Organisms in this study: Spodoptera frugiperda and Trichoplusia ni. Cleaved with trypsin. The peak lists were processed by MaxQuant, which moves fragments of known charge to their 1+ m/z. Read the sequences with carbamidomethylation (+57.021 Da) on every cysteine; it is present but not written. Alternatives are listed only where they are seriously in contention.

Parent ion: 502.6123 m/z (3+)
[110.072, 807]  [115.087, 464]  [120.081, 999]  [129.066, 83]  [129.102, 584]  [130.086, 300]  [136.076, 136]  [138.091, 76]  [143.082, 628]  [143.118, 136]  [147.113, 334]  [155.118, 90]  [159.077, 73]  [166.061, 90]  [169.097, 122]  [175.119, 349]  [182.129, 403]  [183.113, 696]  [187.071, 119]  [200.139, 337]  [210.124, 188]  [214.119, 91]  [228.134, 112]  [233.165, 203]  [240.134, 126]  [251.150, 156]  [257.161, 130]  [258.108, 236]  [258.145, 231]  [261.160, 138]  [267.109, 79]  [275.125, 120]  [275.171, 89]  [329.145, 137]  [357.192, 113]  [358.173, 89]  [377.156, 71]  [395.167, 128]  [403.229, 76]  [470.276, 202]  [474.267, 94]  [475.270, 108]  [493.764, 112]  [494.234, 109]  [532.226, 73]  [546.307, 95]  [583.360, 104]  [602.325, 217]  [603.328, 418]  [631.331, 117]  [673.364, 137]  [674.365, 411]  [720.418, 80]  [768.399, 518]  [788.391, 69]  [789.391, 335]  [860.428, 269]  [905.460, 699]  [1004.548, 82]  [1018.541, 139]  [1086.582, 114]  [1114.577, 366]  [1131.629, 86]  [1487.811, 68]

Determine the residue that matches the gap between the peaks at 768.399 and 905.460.
They sit 137.061 apart, and that matches histidine (H) (residue mass 137.059).

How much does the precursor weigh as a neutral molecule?
1504.815 Da [(m/z − 1.00728) × 3].

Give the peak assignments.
[(147.113, "y1 +K"), (275.171, "y2 +Q"), (138.091, "y2 2+"), (768.399, "y6"), (905.460, "y7 +H"), (1018.541, "y8 +I"), (1131.629, "y9 +L"), (228.134, "b2 +QV"), (129.102, "y1-H2O"), (130.086, "y1-NH3"), (257.161, "y2-H2O"), (258.145, "y2-NH3"), (210.124, "b2-H2O"), (357.192, "b3-H2O"), (358.173, "b3-NH3"), (470.276, "b4-H2O"), (583.360, "b5-H2O"), (720.418, "b6-H2O"), (493.764, "b8-H2O 2+"), (1114.577, "b9-H2O"), (200.139, "a2"), (233.165, "int. FL-CO"), (251.150, "int. IH"), (258.108, "int. EQ"), (261.160, "int. FL"), (267.109, "int. HE"), (275.125, "int. HH"), (377.156, "int. HEQ-H2O"), (395.167, "int. HEQ"), (494.234, "int. HEQV"), (532.226, "int. HHEQ"), (110.072, "immonium H"), (120.081, "immonium F")]

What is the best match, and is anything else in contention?
QVFLIHHEQVQK
Confidence: confident, 99%
Could also be: none

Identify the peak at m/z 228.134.
m/z 228.134 represents b2, namely the first 2 residues (QV), charge 1+.